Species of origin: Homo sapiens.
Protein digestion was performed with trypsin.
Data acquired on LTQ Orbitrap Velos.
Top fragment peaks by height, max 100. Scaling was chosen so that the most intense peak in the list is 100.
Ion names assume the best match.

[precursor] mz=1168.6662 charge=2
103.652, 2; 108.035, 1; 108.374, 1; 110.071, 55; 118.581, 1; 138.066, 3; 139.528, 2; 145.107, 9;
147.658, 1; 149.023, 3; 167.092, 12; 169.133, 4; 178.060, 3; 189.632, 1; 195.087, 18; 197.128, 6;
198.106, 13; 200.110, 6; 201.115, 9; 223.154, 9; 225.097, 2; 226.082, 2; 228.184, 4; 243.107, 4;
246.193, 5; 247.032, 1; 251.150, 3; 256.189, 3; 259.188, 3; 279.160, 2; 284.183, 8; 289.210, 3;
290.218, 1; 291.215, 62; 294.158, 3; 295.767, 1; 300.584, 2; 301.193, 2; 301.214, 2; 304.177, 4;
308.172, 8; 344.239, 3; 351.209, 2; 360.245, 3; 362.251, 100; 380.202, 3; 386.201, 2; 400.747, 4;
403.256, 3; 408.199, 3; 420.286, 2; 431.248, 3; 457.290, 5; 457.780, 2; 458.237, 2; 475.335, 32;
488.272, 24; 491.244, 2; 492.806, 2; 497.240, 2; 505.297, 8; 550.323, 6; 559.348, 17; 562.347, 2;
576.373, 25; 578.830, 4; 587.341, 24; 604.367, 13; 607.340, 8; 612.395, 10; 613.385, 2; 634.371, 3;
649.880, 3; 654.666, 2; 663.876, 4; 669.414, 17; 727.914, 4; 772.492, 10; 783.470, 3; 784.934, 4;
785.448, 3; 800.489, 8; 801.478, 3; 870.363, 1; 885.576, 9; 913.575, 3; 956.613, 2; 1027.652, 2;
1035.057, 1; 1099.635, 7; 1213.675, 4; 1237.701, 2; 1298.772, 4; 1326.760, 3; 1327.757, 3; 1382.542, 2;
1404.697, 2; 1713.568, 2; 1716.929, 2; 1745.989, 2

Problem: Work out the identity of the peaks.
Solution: 291.215 y1 +K[+144.1021] | 362.251 y2 +A | 475.335 y3 +I | 612.395 y4 +H | 669.414 y5 +G | 1237.701 y11 | 301.214 b1 +[+144.1021]-R | 505.297 b3 +FG | 604.367 b4 +V | 800.489 b6 +PV | 913.575 b7 +I | 1099.635 b9 +AD | 578.830 b10^2+ +G | 1213.675 b11 +G | 607.340 b11^2+ | 1326.760 b12 +I | 663.876 b12^2+ | 727.914 b13^2+ +Q | 784.934 b14^2+ +N | 344.239 y2-H2O | 431.248 b2-NH3 | 488.272 b3-NH3 | 587.341 b4-NH3 | 783.470 b6-NH3 | 420.286 a2 | 576.373 a4 | 772.492 a6 | 885.576 a7 | 1298.772 a12 | 167.092 int GH-CO | 169.133 int VP-CO | 195.087 int GH | 197.128 int VP | 223.154 int HI-CO | 243.107 int QN | 251.150 int HI | 294.158 int VGH | 308.172 int GHI | 408.199 int NVGH | 110.071 imm(H) | 145.107 whole tag | 785.448 b14^2+ isotope | 1327.757 b12 isotope

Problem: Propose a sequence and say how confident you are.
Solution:
#1 [+144.1021]-RFGVPVIADGGIQNVGHIAK[+144.1021] (high)